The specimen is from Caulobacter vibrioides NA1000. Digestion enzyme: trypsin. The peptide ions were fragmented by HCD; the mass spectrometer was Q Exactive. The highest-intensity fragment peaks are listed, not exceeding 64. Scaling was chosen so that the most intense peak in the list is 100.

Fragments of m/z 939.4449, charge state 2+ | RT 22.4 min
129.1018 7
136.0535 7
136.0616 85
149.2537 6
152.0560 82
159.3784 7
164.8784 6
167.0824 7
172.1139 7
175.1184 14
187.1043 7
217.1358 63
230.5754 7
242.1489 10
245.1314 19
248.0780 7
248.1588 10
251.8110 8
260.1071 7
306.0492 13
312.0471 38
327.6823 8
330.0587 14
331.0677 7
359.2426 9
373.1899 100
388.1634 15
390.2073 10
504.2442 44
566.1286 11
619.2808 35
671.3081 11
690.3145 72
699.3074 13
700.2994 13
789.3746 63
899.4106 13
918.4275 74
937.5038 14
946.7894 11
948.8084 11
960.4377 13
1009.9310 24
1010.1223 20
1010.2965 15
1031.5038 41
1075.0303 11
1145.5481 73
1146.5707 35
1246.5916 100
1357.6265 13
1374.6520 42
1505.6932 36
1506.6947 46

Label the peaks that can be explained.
{"y1": 175.1184, "y4": 390.2073, "y5": 504.2442, "y6": 619.2808, "y7": 690.3145, "y8": 789.3746, "y9": 918.4275, "y10": 1031.5038, "y11": 1145.5481, "y12": 1246.5916, "y14": 1505.6932, "b2": 245.1314, "b3": 373.1899, "b12": 1374.6520, "b12-17": 1357.6265, "a2": 217.1358, "internal IQ": 242.1489, "internal QM": 260.1071, "internal QMQ": 388.1634, "y14 isotope": 1506.6947}

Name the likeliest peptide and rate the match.
MIQMQTNLEVADNSGAR, 99%